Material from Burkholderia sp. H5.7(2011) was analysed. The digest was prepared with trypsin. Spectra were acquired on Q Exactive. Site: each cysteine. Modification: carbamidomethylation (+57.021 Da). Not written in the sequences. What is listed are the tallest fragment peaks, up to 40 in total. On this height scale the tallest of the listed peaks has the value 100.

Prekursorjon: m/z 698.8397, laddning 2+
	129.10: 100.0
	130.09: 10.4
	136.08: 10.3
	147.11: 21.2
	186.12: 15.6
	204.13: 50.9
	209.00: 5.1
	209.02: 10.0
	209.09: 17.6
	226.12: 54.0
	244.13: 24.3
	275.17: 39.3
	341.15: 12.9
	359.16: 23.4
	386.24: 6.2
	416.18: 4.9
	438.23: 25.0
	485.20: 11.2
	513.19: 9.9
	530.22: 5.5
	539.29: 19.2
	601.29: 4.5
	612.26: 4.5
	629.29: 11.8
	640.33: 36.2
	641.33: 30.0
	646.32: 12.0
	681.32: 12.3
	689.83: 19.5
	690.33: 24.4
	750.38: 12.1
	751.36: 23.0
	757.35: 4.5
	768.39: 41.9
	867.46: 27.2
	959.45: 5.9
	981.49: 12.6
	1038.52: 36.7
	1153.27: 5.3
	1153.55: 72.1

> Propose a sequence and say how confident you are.
DKDGNVQTTYAGK (prob. 0.99)

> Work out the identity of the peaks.
129.10: y_1-H2O
130.09: y_1-NH3
136.08: imm. Y
147.11: y_1
186.12: y_2-H2O
204.13: y_2
226.12: b_2-H2O
244.13: b_2
275.17: y_3
341.15: b_3-H2O
359.16: b_3
416.18: b_4
438.23: y_4
513.19: b_5-NH3
530.22: b_5
539.29: y_5
601.29: a_6
612.26: b_6-NH3
629.29: b_6
640.33: y_6
641.33: y_12^2
689.83: precursor-H2O^2
690.33: precursor-NH3^2
750.38: y_7-H2O
751.36: y_7-NH3
757.35: b_7
768.39: y_7
867.46: y_8
959.45: b_9
981.49: y_9
1038.52: y_10
1153.55: y_11

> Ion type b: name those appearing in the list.
b2, b3, b4, b5, b6, b7 and b9.

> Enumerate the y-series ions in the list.
y1, y2, y3, y4, y5, y6, y7, y8, y9, y10, y11 and y12.

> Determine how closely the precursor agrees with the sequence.
The theoretical value, m/z 698.8388, yields a relative error of +1.3 ppm.

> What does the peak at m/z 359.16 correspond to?
You are looking at b_3 at m/z 359.16, which corresponds to the first 3 residues (DKD), charge 1+.